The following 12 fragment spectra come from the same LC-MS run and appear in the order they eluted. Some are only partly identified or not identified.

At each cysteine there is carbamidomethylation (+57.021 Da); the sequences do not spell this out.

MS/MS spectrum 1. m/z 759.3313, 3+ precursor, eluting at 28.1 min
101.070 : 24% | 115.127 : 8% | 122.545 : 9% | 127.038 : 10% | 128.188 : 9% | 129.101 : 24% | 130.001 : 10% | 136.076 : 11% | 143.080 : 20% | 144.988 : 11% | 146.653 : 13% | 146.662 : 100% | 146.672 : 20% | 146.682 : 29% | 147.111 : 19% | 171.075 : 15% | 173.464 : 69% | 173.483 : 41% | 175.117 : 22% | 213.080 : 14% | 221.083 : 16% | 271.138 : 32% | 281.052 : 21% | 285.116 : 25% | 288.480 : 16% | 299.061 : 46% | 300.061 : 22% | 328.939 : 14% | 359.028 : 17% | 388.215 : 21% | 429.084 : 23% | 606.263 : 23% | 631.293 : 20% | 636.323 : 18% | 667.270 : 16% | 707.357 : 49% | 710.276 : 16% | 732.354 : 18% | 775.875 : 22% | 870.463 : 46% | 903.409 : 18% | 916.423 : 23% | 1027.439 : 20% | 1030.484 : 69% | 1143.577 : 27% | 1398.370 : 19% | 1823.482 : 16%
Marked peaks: none made
Potential peptides: no peptide assigned

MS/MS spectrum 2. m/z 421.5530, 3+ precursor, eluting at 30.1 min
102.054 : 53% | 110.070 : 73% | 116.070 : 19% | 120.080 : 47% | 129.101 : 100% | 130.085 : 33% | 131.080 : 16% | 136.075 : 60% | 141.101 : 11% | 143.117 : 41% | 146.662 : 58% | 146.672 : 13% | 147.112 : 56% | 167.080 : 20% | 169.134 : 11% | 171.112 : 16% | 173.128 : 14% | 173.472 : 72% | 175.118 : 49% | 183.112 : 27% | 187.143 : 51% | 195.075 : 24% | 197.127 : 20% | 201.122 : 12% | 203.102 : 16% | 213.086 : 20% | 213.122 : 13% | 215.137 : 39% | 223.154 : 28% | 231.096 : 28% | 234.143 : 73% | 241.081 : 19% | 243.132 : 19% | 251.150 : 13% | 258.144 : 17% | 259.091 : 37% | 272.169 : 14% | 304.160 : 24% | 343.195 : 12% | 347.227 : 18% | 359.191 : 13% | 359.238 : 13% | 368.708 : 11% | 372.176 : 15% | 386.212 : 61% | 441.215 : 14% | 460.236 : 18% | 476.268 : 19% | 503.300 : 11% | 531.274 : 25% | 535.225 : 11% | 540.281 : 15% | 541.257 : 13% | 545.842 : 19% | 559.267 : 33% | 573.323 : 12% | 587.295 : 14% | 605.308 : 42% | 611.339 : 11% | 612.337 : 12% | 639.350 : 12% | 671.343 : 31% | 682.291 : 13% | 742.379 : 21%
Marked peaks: [(147.112, "y1 +K"), (234.143, "y2 +S"), (347.227, "y3 +I"), (476.268, "y4 +E"), (605.308, "y5 +E"), (343.195, "b3 +KVD"), (559.267, "b5 +SE"), (129.101, "y1-H2O"), (130.085, "y1-NH3"), (587.295, "y5-H2O"), (541.257, "b5-H2O"), (531.274, "a5"), (102.054, "immonium E")]
Potential peptides:
1. KVDSEVEEISK	near certain
Formula: C53H91N13O22; Cleavages seen: 7 of 10

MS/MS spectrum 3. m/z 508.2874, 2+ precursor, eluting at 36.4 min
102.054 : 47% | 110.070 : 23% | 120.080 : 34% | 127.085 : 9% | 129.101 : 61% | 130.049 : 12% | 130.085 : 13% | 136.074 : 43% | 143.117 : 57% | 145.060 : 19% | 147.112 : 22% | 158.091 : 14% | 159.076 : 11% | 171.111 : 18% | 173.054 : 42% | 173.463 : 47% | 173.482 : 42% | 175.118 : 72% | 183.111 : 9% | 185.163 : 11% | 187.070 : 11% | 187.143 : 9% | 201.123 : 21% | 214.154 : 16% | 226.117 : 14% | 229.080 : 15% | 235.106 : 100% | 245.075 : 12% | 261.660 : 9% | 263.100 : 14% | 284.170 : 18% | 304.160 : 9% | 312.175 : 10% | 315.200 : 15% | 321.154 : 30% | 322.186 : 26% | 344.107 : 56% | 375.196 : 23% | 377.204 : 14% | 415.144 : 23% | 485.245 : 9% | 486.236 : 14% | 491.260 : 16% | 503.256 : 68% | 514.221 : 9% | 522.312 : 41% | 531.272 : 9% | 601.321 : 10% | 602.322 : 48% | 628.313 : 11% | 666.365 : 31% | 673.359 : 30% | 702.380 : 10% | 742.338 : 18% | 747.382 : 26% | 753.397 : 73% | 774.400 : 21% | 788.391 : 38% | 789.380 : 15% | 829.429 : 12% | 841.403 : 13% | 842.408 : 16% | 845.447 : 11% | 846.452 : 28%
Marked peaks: none made
Potential peptides: not identified

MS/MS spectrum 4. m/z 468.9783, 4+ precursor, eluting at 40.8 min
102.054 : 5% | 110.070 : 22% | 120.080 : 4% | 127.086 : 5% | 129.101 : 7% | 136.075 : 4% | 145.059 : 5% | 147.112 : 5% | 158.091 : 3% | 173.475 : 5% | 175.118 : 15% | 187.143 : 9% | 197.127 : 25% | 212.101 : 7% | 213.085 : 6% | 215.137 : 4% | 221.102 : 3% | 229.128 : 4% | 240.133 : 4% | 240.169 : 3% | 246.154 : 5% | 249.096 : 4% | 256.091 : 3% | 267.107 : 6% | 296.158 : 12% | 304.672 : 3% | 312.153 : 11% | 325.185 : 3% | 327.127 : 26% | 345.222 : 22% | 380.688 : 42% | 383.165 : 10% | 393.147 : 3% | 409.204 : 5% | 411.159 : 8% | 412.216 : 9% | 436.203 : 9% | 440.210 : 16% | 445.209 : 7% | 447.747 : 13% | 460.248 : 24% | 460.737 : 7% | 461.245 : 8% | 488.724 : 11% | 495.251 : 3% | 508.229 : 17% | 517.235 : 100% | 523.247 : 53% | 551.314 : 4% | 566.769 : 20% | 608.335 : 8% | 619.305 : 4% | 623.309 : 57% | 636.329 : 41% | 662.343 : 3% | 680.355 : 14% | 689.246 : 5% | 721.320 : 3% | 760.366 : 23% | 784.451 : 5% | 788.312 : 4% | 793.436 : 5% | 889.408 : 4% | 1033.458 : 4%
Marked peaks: none made
Potential peptides: no reliable match

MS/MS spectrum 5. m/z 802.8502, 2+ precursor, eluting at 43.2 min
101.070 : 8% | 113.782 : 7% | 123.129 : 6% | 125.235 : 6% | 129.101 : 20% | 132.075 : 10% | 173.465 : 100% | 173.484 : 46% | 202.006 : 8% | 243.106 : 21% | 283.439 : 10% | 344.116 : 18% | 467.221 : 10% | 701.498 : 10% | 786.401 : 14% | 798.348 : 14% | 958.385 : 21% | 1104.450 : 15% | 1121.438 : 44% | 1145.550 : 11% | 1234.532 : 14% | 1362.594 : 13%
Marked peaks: none made
Potential peptides: none found

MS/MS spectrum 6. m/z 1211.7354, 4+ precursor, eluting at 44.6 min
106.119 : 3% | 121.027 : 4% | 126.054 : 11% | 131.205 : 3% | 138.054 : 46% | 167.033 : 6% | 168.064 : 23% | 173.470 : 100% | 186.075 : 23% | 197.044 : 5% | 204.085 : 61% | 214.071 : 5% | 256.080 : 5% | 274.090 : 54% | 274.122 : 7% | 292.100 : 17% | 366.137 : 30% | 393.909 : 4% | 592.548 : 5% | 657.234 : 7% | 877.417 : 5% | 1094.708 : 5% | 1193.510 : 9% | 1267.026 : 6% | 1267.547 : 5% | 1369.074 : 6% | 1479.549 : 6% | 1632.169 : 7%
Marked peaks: none made
Potential peptides: none found

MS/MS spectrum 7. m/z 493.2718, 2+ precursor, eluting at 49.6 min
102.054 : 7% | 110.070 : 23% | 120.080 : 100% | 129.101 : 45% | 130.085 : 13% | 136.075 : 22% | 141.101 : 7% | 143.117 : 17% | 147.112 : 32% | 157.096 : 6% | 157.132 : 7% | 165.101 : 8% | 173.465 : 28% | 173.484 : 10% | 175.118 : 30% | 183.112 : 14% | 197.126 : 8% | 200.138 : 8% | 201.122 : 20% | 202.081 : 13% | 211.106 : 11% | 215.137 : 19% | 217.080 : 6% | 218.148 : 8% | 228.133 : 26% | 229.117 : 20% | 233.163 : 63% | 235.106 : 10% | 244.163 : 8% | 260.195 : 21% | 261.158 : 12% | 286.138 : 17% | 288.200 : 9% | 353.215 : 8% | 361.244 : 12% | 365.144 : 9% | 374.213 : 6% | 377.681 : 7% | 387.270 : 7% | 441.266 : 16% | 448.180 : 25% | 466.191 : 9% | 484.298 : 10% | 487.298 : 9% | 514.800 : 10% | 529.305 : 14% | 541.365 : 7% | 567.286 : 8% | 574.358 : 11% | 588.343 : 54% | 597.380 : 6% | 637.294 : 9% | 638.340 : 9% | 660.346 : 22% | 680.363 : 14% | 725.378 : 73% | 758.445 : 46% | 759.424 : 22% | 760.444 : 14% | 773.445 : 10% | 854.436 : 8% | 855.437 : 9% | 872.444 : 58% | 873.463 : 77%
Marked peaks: [(147.112, "y1 +K"), (260.195, "y2 +I"), (361.244, "y3 +T"), (638.340, "y5 +NY"), (725.378, "y6 +S"), (872.444, "y7 +F"), (261.158, "b2 +IF"), (129.101, "y1-H2O"), (130.085, "y1-NH3"), (854.436, "y7-H2O"), (233.163, "a2"), (365.144, "internal SNY"), (466.191, "internal SNYT"), (120.080, "immonium F"), (136.075, "immonium Y")]
Potential peptides:
1. IFSNYTIK	very likely
Formula: C47H72N10O13; Cleavages seen: 6 of 7

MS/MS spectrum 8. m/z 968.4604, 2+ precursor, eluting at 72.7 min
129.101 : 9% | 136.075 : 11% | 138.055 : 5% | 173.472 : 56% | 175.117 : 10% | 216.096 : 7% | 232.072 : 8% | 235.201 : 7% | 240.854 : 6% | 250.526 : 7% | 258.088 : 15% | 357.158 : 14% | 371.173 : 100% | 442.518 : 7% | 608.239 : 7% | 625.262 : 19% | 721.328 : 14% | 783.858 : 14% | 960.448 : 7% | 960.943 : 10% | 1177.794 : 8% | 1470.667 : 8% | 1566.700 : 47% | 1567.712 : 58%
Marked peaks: none made
Potential peptides: not identified

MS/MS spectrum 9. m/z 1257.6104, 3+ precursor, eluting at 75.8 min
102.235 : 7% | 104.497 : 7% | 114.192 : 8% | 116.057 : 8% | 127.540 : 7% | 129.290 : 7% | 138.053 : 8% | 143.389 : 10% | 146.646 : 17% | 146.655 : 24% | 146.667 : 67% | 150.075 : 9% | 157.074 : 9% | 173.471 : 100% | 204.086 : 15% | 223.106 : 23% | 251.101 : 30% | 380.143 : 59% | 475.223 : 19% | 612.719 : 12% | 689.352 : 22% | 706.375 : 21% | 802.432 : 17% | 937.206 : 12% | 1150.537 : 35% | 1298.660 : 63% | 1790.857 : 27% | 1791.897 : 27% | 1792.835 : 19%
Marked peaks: none made
Potential peptides: no reliable match

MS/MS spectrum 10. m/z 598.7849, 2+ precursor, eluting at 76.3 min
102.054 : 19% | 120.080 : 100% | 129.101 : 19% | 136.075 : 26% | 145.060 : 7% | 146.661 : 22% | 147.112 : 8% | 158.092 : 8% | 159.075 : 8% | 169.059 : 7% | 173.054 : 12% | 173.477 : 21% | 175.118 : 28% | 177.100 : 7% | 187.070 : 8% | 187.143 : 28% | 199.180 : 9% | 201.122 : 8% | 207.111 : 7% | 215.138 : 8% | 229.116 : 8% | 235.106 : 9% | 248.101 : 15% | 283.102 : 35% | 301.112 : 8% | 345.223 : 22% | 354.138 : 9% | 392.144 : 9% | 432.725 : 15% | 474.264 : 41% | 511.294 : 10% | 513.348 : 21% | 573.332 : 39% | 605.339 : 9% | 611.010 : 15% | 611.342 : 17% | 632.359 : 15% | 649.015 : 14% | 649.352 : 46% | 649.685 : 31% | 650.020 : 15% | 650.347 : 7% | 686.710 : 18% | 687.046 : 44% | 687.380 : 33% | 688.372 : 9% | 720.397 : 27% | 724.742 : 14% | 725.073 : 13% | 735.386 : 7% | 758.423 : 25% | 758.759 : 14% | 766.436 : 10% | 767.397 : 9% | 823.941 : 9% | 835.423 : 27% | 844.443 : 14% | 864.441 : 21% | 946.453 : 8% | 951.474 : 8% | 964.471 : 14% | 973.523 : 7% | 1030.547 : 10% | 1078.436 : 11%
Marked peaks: [(175.118, "y1 +R"), (345.223, "y3 +AV"), (474.264, "y4 +E"), (835.423, "y7 +M(ox)LT"), (964.471, "y8 +E"), (158.092, "y1-NH3"), (946.453, "y8-H2O"), (102.054, "immonium E")]
Potential peptides:
1. TMEM(ox)LTEAVR	likely

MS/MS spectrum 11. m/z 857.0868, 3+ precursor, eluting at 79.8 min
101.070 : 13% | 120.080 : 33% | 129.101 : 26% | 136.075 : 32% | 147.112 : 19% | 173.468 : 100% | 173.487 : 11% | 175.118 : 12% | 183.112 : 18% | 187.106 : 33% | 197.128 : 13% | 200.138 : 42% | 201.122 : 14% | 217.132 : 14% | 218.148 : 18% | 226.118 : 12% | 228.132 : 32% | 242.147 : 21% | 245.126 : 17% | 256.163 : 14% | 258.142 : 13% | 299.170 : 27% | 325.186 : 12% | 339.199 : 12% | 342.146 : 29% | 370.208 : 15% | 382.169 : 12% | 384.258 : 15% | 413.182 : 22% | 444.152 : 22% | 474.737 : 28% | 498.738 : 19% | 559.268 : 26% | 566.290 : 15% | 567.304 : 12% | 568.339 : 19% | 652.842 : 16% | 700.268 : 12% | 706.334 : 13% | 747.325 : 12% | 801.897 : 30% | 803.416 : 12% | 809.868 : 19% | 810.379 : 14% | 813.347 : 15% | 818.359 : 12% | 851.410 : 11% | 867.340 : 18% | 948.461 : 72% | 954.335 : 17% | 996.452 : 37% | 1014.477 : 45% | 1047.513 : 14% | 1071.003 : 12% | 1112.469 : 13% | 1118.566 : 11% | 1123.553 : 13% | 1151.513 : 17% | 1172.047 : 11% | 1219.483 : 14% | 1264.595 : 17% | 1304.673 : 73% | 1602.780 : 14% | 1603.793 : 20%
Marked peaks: [(147.112, "y1 +K"), (218.148, "y2 +A"), (559.268, "y5 +PED"), (706.334, "y6 +F"), (1151.513, "y10"), (1264.595, "y11 +L"), (1602.780, "y14 +PQL"), (801.897, "y14^2"), (228.132, "b2 +QV"), (129.101, "y1-H2O"), (201.122, "y2-NH3"), (342.146, "b3-NH3"), (413.182, "b4-NH3"), (101.070, "a1"), (200.138, "a2"), (339.199, "internal PQL"), (120.080, "immonium F"), (136.075, "immonium Y"), (1603.793, "y14 13C")]
Potential peptides:
1. QVMALCTYPQLLDDSKFPEDAK	very likely
Formula: C113H177N27O37S2; Cleavages seen: 8 of 21

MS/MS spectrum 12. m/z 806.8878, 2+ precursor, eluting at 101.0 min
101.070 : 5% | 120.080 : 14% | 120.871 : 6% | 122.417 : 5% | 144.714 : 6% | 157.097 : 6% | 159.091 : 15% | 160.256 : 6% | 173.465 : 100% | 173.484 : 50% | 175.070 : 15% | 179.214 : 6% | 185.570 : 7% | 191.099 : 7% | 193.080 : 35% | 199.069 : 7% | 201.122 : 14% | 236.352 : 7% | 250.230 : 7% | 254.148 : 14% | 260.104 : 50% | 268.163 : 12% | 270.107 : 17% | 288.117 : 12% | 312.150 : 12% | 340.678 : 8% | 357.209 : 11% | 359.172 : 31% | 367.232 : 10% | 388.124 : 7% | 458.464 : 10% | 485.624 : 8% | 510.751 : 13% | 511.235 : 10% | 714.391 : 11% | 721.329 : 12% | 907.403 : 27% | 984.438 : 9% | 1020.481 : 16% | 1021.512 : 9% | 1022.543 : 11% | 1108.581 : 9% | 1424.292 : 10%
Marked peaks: none made
Potential peptides: no peptide assigned

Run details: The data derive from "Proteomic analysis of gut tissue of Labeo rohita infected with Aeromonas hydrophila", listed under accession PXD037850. The sample was taken from Labeo rohita. Enzymatic digestion was performed using trypsin. Which instrument and fragmentation? Orbitrap Fusion and HCD.